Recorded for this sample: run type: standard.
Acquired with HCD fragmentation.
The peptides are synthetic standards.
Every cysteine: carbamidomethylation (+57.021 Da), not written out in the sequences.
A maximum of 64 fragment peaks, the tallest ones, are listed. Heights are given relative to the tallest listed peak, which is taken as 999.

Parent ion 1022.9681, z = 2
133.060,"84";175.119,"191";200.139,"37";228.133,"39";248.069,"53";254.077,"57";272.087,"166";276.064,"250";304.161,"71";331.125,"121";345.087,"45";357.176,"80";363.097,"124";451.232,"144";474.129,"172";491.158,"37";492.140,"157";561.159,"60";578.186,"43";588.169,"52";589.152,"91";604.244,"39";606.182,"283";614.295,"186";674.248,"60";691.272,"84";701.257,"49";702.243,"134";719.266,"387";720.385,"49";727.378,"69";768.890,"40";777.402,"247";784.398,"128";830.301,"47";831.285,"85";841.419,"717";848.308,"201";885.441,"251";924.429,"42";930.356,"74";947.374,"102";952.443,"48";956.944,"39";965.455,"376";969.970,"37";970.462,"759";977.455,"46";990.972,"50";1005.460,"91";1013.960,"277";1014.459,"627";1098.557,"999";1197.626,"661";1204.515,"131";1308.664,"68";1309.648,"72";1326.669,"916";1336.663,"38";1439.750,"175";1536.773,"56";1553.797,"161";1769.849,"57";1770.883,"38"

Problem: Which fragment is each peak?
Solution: y1 at 175.119, int(NI-CO) at 200.139, int(NI) at 228.133, a2 at 248.069, b2 at 276.064, y2 at 304.161, int(SEN) at 331.125, b3-H2O at 345.087, int(ENI) at 357.176, b3 at 363.097, y3 at 451.232, b4-H2O at 474.129, int(CSEN) at 491.158, b4 at 492.140, a5 at 578.186, b5-H2O at 588.169, b5-NH3 at 589.152, b5 at 606.182, y4 at 614.295, a6 at 691.272, b6-H2O at 701.257, b6-NH3 at 702.243, b6 at 719.266, y12++ at 720.385, y5 at 727.378, y13-NH3++ at 768.890, y13++ at 777.402, y6 at 784.398, b7-H2O at 830.301, b7-NH3 at 831.285, y7 at 841.419, b7 at 848.308, y15++ at 885.441, b8-NH3 at 930.356, b8 at 947.374, y8-H2O at 952.443, y16-NH3++ at 956.944, y16++ at 965.455, y8 at 970.462, p-H2O++ at 1013.960, p-NH3++ at 1014.459, y9 at 1098.557, y10 at 1197.626, b10 at 1204.515, y11-H2O at 1308.664, y11-NH3 at 1309.648, y11 at 1326.669, y12 at 1439.750, y13-NH3 at 1536.773, y13 at 1553.797

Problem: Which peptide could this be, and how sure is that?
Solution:
#1 DCSENIEVKEGGLYFER (prob. 99%)

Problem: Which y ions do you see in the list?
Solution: y1, y2, y3, y4, y5, y6, y7, y8, y9, y10, y11, y12, y13, y15 and y16.

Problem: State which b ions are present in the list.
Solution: b2, b3, b4, b5, b6, b7, b8 and b10.